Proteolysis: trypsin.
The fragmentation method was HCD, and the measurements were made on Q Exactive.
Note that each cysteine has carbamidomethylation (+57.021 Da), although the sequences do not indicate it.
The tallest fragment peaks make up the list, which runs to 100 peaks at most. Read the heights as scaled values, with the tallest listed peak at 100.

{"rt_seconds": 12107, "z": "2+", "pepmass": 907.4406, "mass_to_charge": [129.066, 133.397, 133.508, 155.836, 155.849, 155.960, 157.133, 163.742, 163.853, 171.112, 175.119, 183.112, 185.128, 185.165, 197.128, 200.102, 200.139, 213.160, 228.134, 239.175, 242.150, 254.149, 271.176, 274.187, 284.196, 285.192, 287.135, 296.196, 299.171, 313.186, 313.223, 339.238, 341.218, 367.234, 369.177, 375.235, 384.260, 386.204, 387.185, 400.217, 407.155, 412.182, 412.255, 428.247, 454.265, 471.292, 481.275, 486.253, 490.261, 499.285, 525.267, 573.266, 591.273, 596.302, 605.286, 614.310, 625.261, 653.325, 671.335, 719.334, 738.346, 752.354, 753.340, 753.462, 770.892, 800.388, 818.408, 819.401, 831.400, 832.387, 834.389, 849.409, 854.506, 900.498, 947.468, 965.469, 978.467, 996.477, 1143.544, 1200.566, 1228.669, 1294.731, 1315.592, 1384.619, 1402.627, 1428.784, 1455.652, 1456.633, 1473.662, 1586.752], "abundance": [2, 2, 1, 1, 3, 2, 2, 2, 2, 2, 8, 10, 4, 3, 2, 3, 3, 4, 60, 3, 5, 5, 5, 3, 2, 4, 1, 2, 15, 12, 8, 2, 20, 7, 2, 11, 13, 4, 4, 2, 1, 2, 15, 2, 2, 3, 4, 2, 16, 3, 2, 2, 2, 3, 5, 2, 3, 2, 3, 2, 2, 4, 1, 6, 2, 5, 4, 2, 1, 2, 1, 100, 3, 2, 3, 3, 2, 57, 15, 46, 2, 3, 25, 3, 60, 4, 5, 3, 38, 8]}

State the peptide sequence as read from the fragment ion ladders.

The precursor at m/z 907.4406, charge 2+, has a neutral mass of 1812.867 Da.

The y ladder begins at 19.018 (water plus a proton) and is read from the C-terminus:
y1 175.119: +156.101 = R
y2 274.187: +99.068 = V
y3 375.235: +101.048 = T
y4 490.261: +115.026 = D
y5 605.286: +115.025 = D
y6 752.354: +147.068 = F
y7 849.409: +97.055 = P
y8 996.477: +147.068 = F
y9 1143.544: +147.067 = F
y10 1200.566: +57.022 = G
y11 1315.592: +115.026 = D
y12 1402.627: +87.035 = S
y13 1473.662: +71.035 = A
y14 1586.752: +113.090 = L/I
Between the last y ion and the whole peptide (MH+): 227.12 = perhaps A + R, or L/I + N, or Q + V (order unknown)

The b series is read from the N-terminus and starts from a proton (1.007):
b? 129.066: +128.059 = perhaps Q, or A + G (order unknown)
b? 228.134: +99.068 = V
b? 341.218: +113.084 = L/I
b? 412.255: +71.037 = A
b? 499.285: +87.030 = S
b? 614.310: +115.025 = D
b? 671.335: +57.025 = G
b? 818.408: +147.073 = F
b? 965.469: +147.061 = F

Combined: [gap 128.059]VLASDGFFPFDDTVR. These steps give only the mass of each gap. L stands for leucine or isoleucine, which have the same mass.

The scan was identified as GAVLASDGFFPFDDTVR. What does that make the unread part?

Gap 128.059 -> GA (128.059)
Its calculated mass is 1812.868 Da, and the precursor gives 1812.867.

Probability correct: 0.99
Explained peaks: 129.07 b2; 157.13 internal-LA-28; 171.11 internal-AV; 175.12 y1; 185.13 internal-LA; 185.17 internal-VL-28; 200.14 a3; 213.16 internal-VL; 228.13 b3; 274.19 y2; 284.20 internal-AVL; 313.22 a4; 341.22 b4; 375.24 y3; 384.26 a5; 387.19 internal-LASD; 407.16 internal-SDGF; 412.26 b5; 471.29 a6; 481.28 b6-18; 490.26 y4; 499.29 b6; 596.30 b7-18; 605.29 y5; 614.31 b7; 653.33 b8-18; 671.34 b8; 752.35 y6; 800.39 b9-18; 818.41 b9; 831.40 y7-18; 832.39 y7-17; 849.41 y7; 947.47 b10-18; 965.47 b10; 978.47 y8-18; 996.48 y8; 1143.54 y9; 1200.57 y10; 1315.59 y11; 1384.62 y12-18; 1402.63 y12; 1455.65 y13-18; 1456.63 y13-17; 1473.66 y13; 1586.75 y14